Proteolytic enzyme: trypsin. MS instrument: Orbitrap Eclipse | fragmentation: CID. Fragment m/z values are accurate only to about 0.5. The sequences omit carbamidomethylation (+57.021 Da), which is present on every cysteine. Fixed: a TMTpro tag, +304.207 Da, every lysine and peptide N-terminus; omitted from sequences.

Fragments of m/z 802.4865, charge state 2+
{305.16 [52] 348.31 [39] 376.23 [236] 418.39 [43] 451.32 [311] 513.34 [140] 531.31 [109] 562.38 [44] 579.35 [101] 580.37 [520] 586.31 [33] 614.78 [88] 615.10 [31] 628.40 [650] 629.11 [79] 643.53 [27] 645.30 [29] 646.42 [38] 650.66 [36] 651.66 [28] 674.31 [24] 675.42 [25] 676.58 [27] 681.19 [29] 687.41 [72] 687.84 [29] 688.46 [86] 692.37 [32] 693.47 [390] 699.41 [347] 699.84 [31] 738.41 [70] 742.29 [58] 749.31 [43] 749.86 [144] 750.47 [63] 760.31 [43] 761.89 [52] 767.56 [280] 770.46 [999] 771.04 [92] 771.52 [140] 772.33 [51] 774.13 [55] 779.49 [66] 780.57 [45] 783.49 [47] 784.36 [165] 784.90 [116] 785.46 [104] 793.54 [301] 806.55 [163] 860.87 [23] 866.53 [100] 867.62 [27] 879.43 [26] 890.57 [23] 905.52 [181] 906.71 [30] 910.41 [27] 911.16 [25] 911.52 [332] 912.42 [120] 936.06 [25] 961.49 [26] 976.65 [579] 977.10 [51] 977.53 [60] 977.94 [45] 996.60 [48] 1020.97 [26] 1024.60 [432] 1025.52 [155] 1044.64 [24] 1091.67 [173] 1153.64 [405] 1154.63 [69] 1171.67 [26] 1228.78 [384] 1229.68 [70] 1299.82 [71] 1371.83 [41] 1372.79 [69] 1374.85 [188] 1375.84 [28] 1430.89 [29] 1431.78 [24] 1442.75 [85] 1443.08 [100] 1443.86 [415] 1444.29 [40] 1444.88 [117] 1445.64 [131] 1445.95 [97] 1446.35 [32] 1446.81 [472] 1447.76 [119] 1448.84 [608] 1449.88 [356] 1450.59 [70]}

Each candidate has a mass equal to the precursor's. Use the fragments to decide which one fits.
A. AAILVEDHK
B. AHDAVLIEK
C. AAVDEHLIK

B (AHDAVLIEK). b and y ions matched: 8 for A, 16 for B and 6 for C.

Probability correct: 0.99
What each peak is: y1+ (451.32); y2+ (580.37); y3+ (693.47); y4+ (806.55); y5+ (905.52); y6+ (976.65); y7+ (1091.67); y8+ (1228.78); y8++ (614.78); b1+ (376.23); b2+ (513.34); b3+ (628.40); b4+ (699.41); b6+ (911.52); b7+ (1024.60); b8+ (1153.64); y2-H2O+ (562.38); y3-H2O+ (675.42); a1+ (348.31); a7+ (996.60); p-H2O++ (793.54); y5+ isotope (906.71); b6+ isotope (912.42); b7+ isotope (1025.52); b8+ isotope (1154.63); y8+ isotope (1229.68)